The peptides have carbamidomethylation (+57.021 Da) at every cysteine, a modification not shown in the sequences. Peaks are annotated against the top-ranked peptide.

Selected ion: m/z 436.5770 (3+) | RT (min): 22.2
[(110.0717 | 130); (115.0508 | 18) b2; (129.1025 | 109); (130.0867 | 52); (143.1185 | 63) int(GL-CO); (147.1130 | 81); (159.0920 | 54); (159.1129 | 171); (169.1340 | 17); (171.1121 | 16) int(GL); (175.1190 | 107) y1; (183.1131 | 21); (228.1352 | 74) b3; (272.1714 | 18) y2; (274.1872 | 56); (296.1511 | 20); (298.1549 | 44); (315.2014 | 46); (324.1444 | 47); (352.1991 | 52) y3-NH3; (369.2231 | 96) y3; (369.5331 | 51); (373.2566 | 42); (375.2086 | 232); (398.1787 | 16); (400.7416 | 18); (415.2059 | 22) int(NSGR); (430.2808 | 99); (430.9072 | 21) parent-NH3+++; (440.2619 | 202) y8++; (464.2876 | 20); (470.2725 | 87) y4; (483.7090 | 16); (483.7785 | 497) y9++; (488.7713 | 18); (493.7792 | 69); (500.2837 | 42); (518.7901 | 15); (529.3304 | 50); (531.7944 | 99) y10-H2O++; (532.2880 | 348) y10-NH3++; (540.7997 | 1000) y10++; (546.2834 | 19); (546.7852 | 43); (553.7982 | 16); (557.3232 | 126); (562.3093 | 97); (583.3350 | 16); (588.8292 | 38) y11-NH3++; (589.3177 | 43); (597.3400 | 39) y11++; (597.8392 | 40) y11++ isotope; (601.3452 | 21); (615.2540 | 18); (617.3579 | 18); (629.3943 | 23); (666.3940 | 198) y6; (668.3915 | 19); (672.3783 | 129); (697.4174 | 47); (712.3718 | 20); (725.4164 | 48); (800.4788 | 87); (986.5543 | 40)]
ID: GGLNSGRPVTPPR
ID confidence: secure
Elemental formula: C55H94N20O17 | Theoretical neutral mass: 1306.7106 Da | Share of listed intensity explained: 56% | Backbone bonds with an ion: 9 of 12 | Source protein: Serine/threonine-protein phosphatase PP1-beta catalytic subunit (PPP1CB, P62140) | Residues: 307-319 | Observed mass: 1306.709 Da | Order taken from the database: G6-R7, P8-V9

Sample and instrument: The sample comes from Homo sapiens. These are HCD spectra.